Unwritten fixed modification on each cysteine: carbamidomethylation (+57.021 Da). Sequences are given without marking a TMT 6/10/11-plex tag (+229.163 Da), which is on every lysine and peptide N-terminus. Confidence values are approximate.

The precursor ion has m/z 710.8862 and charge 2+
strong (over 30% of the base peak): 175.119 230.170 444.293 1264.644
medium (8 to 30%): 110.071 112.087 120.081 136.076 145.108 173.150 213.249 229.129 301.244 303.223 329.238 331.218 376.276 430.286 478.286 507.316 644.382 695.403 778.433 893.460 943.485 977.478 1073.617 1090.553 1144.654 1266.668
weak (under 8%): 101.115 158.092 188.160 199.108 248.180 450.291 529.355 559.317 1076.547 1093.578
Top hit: TFPSAEDVVAR [confident, 99%]
Mods: only the fixed ones
Chemical formula: C60[13C]4H102N15[15N]O20
Precursor mass error: +1.2 ppm
Bond coverage: 6 of 10
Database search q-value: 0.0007
From protein: Lysine-specific demethylase PHF2 (PHF2, O75151)
Protein positions: 97-107
Species: Homo sapiens
Precursor neutral mass: 1419.758 Da
Peak annotations:
112.087,immonium R-NH3
120.081,immonium F
158.092,y1-NH3
175.119,y1
229.129,y2-NH3
230.170,cleaved tag
303.223,a1
331.218,b1
444.293,y4
450.291,a2
478.286,b2
559.317,y5
943.485,y9
977.478,b7
1076.547,b8
1090.553,y10

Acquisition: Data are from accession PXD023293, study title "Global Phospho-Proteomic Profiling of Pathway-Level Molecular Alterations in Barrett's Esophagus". Organism of origin: Homo sapiens. Recorded for this sample: material: esophageal biopsy; multiplexed: Barrett's esophagus, paired adjacent normal and non-Barrett's control biopsies. The peptides result from digestion with trypsin. Data were collected on Q Exactive HF-X. These are deconvoluted peaks, so an ion of higher charge, the precursor included, can appear at its 1+ m/z.